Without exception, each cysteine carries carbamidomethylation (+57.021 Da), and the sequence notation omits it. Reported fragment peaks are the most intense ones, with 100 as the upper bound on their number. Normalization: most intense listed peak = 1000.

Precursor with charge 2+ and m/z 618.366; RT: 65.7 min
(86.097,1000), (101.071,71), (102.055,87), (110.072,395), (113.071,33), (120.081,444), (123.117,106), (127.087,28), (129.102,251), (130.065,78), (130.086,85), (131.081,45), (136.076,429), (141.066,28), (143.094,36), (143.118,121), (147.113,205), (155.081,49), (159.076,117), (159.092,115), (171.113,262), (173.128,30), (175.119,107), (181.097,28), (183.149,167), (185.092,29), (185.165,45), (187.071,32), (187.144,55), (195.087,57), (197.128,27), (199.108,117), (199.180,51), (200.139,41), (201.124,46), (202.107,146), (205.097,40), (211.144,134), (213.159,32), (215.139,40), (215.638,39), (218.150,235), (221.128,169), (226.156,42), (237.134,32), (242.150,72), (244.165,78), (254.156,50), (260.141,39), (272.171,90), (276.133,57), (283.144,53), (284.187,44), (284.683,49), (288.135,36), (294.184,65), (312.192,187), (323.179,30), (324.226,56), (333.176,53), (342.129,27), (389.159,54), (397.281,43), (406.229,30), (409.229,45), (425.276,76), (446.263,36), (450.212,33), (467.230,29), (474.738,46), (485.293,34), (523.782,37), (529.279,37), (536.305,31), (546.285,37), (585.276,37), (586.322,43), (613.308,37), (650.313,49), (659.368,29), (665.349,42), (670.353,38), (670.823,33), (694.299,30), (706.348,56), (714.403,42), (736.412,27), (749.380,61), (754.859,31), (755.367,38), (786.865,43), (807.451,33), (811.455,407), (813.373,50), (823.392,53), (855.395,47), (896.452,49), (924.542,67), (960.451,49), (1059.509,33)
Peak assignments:
147.11: y1 +K
714.40: y6
811.46: y7 +P
406.23: y7++
924.54: y8 +L
199.11: b2 +TP
312.19: b3 +I
425.28: b4 +L
129.10: y1-H2O
130.09: y1-NH3
181.10: b2-H2O
294.18: b3-H2O
171.11: a2
397.28: a4
324.23: internal PIL
536.31: internal PPVEL
665.35: internal PPVELE
86.10: Imm-L/I
102.06: Imm-E
Candidates: {"TPILPPVELEK": 0.98}
PTMs: none; Formula: C58H98N12O17; Theoretical neutral mass: 1234.7173 Da; Intensity explained: 35%; Taxon: Ectocarpus siliculosus; Order taken from the database: T1-P2, P6-E10

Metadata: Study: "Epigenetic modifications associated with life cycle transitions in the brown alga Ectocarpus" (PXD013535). Taxon: Ectocarpus siliculosus. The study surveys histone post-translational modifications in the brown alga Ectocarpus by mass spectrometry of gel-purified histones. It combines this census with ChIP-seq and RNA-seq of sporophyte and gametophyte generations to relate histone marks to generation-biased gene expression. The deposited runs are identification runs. Experimental condition: strain: Ec32; material: histones from isolated nuclei; extract: acid-extracted histones, SDS-PAGE gel band, protease digest. Proteolysis: trypsin. The instrument was Q Exactive HF-X, and the fragmentation method was HCD.